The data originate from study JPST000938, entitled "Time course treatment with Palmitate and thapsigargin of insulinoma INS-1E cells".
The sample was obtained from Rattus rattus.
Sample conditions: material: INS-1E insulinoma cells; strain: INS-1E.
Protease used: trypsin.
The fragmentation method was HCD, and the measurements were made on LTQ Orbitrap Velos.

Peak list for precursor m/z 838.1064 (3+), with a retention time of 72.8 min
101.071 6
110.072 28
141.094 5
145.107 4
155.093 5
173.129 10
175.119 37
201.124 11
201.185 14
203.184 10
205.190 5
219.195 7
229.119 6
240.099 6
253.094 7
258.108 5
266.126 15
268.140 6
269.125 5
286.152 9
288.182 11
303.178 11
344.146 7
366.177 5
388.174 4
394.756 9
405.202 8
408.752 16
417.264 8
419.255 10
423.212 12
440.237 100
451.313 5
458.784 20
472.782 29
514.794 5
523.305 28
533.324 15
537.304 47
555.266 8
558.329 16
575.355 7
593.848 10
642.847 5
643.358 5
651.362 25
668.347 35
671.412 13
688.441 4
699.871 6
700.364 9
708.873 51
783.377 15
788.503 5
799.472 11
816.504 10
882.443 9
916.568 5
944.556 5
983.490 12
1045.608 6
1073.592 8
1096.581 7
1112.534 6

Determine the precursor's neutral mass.
Subtract 1.00728 from the m/z and multiply the result by 3: 2511.297 Da.

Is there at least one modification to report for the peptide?
Yes, it carries an iTRAQ 8-plex tag on the N-terminus.

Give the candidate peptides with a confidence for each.
1. [iTRAQ8plex]-NRLQQELDDLTVDLDHQR	high

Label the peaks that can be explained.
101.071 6 imm Q
110.072 28 imm H
141.094 5 ?
145.107 4 ?
155.093 5 ?
173.129 10 int(TV-CO)
175.119 37 y1
201.124 11 int(TV)
201.185 14 ?
203.184 10 ?
205.190 5 ?
219.195 7 ?
229.119 6 int(LD)
240.099 6 int(QE-H2O)
253.094 7 int(DH)
258.108 5 int(QE)
266.126 15 int(HQ)
268.140 6 ?
269.125 5 ?
286.152 9 y2-NH3
288.182 11 b2^2
303.178 11 y2
344.146 7 int(LDD)
366.177 5 int(LDH)
388.174 4 ?
394.756 9 ?
405.202 8 ?
408.752 16 b4^2
417.264 8 ?
419.255 10 b1
423.212 12 y3-NH3
440.237 100 y3
451.313 5 ?
458.784 20 ?
472.782 29 b5^2
514.794 5 ?
523.305 28 ?
533.324 15 ?
537.304 47 b6^2
555.266 8 y4
558.329 16 b2-NH3
575.355 7 b2
593.848 10 b7^2
642.847 5 b8-NH3^2
643.358 5 b8-NH3^2 13C
651.362 25 b8^2
668.347 35 y5
671.412 13 b3-NH3
688.441 4 b3
699.871 6 b9-H2O^2
700.364 9 b9-NH3^2
708.873 51 b9^2
783.377 15 y6
788.503 5 a4
799.472 11 b4-NH3
816.504 10 b4
882.443 9 y7
916.568 5 a5
944.556 5 b5
983.490 12 y8
1045.608 6 a6
1073.592 8 b6
1096.581 7 y9
1112.534 6 ?

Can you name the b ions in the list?
b1, b2, b3, b4, b5, b6, b7, b8 and b9.

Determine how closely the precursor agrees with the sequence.
-0.4 ppm, based on a calculated m/z of 838.1068.

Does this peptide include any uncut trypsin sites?
Yes, 1: after R2.